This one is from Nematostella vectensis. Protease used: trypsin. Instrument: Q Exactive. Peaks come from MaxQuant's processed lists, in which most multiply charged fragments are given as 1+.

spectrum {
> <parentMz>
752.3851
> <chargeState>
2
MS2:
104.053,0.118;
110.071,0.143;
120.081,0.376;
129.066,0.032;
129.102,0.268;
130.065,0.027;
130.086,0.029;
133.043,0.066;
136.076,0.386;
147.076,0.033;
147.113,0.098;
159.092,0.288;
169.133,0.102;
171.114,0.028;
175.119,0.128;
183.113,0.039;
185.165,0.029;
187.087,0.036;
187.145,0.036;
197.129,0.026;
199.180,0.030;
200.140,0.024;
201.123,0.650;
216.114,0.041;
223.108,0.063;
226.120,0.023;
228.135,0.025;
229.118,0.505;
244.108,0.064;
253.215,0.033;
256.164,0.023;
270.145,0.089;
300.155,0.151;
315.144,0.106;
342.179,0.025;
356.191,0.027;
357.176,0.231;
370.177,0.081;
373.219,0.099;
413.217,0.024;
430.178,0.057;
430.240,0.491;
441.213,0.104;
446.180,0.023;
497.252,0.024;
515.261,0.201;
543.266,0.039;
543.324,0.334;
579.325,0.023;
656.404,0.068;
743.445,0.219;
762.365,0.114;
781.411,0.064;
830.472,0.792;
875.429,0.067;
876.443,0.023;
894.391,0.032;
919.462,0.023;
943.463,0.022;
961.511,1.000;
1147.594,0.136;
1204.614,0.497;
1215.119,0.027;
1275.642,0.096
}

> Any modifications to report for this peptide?
No, nothing to report.

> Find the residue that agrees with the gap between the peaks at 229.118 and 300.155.
Gap 71.037: alanine (A), residue mass 71.037.

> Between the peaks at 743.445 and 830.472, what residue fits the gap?
The gap amounts to 87.027; the matching residue is serine (S) at residue mass 87.032.

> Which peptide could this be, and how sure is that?
DLAGWMSSILGPTR (confidence 99%)

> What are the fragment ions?
* 104.053 = imm M
* 129.066 = internal AG
* 159.092 = imm W
* 171.114 = internal LG
* 175.119 = y1
* 201.123 = a2
* 216.114 = internal GW-CO
* 229.118 = b2
* 244.108 = internal GW
* 300.155 = b3
* 315.144 = internal AGW
* 356.191 = y3-NH3
* 357.176 = b4
* 373.219 = y3
* 413.217 = y4-NH3
* 430.240 = y4
* 543.324 = y5
* 656.404 = y6
* 743.445 = y7
* 830.472 = y8
* 961.511 = y9
* 1147.594 = y10
* 1204.614 = y11
* 1275.642 = y12

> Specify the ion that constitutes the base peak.
The signal at m/z 961.511 corresponds to y9, namely the last 9 residues (MSSILGPTR), charge 1+.

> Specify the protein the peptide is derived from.
Heat shock protein 75 kDa, mitochondrial (NEMVEDRAFT_v1g162107, A7RS03), residues 506 to 519.